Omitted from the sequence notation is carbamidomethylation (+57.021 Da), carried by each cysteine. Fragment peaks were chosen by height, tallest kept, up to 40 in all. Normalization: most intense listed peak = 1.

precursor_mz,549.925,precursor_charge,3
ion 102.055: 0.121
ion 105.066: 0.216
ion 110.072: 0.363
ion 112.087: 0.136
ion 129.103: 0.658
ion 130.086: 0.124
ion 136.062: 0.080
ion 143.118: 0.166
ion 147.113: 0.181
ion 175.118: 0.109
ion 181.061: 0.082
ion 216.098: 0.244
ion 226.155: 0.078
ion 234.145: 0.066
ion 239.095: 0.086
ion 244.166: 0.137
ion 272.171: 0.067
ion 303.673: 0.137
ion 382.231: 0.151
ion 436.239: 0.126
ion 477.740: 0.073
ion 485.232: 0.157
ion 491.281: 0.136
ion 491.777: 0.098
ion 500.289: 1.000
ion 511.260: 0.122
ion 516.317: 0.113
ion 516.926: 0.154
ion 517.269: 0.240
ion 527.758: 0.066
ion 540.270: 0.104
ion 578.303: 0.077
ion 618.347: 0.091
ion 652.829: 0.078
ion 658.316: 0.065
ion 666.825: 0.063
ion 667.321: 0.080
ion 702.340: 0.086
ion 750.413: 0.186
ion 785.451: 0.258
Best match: KPS[Phospho]YAEICQRTSK 0.90; or KPSYAEICQRT[Phospho]SK 0.05
The doubt is over which residue is modified.
Chemical formula: C66H111N20O25PS | Explained intensity: 32% | Backbone bonds with an ion: 4 of 12 | Organism: Homo sapiens | Precursor neutral mass: 1646.753 Da | Residues whose order the peaks leave open: K1-P2, S3-A5, E6-T11
Assignments (top candidate): y(1) = 147.113; y(2) = 234.145; y(8)++ = 511.260; b(2) = 226.155; y(1)-H2O = 129.103; y(1)-NH3 = 130.086; b(2)-NH3++ = 105.066; b(6)-H3PO4 = 658.316; b(12)-H3PO4++ = 702.340; precursor-H3PO4+++ = 517.269; imm. E = 102.055; imm. R-NH3 = 112.087

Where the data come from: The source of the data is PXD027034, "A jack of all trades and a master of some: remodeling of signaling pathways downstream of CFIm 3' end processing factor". This sample is of Homo sapiens origin. The sample: material: cultured cells (cell line). Mass spectrometer: Q Exactive HF.